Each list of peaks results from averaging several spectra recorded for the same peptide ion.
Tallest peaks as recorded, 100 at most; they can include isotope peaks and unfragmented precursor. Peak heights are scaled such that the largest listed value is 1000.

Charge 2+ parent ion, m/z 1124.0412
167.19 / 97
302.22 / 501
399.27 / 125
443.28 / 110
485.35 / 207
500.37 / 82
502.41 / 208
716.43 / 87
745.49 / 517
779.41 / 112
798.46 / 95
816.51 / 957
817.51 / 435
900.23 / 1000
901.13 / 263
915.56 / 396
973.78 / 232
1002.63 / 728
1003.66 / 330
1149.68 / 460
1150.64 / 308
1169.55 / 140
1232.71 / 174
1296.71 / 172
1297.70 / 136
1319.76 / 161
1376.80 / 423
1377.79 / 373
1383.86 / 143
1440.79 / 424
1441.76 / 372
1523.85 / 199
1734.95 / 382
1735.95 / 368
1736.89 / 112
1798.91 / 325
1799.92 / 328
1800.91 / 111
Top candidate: STLFPNFGSM[Oxidation]FSVADQQQVK, 99%
PTMs: oxidation on M10; Elemental formula: C100H151N25O32S; Share of listed intensity explained: 72%; Cleavages seen: 11 of 19
Fragment matches:
m/z 302.22: b3
m/z 485.35: y4-NH3
m/z 502.41: y4
m/z 745.49: y6
m/z 779.41: a7
m/z 798.46: y7-H2O
m/z 816.51: y7
m/z 817.51: y7 13C
m/z 900.23: y16^2+
m/z 915.56: y8
m/z 973.78: y17^2+
m/z 1002.63: y9
m/z 1003.66: y9 13C
m/z 1149.68: y10
m/z 1150.64: y10 13C
m/z 1296.71: y11
m/z 1297.70: y11 13C
m/z 1383.86: y12
m/z 1440.79: y13
m/z 1441.76: y13 13C
m/z 1798.91: y16
m/z 1799.92: y16 13C

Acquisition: The biological source of the sample is Zea mays. Which fragmentation method? HCD. Fragment m/z values are accurate only to about 0.5.